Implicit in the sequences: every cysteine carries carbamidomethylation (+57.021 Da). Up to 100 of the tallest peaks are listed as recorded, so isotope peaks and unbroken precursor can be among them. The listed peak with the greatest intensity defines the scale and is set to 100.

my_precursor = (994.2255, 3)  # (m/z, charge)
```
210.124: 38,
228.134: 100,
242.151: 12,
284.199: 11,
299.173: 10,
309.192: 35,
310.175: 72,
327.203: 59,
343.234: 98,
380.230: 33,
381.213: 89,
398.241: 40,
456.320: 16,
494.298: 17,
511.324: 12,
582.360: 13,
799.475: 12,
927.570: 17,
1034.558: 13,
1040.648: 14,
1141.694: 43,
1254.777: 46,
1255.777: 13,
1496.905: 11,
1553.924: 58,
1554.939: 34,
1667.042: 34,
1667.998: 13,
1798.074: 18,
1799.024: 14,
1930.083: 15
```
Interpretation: QVVALAGDGGLAMMLGELLTLTQNKLPVK, secure, 99%
Molecular formula: C132H230N34O39S2
Theoretical neutral mass: 2979.6501 Da
Error: +1.5 ppm
Cleavages seen: 13 of 28
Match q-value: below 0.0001
Observed mass: 2979.655 Da
Order not fixed by the main ion series: Q1-V2, G7-L15, E17-L18, T22-K25, P27-K29
Fragment matches: b(2) (228.134), y(3) (343.234), b(4)-NH3 (381.213), b(3)-NH3 (310.175), b(3) (327.203), y(14) (1553.924), y(11) (1254.777), y(10) (1141.694), b(4) (398.241), b(2)-H2O (210.124), b(3)-H2O (309.192), y(14) 13C (1554.939), b(4)-H2O (380.230), b(5)-NH3 (494.298), y(8) (927.570), y(4) (456.320), y(9) (1040.648), b(12)-H2O (1034.558), y(11) 13C (1255.777), b(6) (582.360), int. LAG (242.151), b(5) (511.324), y(5)-NH3²⁺ (284.199), y(13) (1496.905), int. GGLA (299.173)

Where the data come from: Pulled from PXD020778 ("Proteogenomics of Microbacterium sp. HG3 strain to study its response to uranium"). organism=Microbacterium sp. Sample details: strain: HG3. The protease here was trypsin. What were the spectra measured on? Q Exactive HF.